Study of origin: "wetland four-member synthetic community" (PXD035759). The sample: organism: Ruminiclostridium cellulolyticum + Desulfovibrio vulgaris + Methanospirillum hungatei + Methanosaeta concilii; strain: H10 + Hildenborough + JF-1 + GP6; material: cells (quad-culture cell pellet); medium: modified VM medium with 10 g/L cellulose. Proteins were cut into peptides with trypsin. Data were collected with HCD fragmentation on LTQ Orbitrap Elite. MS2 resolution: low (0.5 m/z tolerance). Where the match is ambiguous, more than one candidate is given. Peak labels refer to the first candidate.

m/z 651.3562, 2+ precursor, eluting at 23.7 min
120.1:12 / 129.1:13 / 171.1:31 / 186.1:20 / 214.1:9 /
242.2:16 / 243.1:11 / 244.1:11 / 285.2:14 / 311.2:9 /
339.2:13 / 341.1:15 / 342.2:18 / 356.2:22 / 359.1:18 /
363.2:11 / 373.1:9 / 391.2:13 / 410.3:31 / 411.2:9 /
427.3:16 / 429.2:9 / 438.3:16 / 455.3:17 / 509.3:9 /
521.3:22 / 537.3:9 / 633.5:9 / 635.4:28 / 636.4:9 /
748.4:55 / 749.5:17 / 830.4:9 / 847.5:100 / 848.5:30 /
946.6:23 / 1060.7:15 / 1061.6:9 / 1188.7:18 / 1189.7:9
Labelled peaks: y(3) +TDK (363.2), y(5) +GT (521.3), y(6) +N (635.4), y(7) +L (748.4), y(8) +V (847.5), y(9) +V (946.6), y(10) +N (1060.7), y(12) +GA (1188.7), b(2) +LG (171.1), b(3) +A (242.2), b(4) +N (356.2), b(5) +V (455.3), y(1)-H2O (129.1), y(2)-H2O (244.1), y(8)-NH3 (830.4), b(4)-NH3 (339.2), b(5)-NH3 (438.3), b(6)-NH3 (537.3), a(3) (214.1), a(5) (427.3), y(6) isotope (636.4), y(7) isotope (749.5), y(8) isotope (848.5), y(10) isotope (1061.6), y(12) isotope (1189.7)
Best candidate: LGANVVLNGTTDK (0.99)
Modified residues: none | Monoisotopic mass: 1300.6987 Da | Matched intensity: 72% | Source protein: 3-oxoacyl-[acyl-carrier-protein] reductase (Ccel_0684, B8I7Q7) | Species: Ruminiclostridium cellulolyticum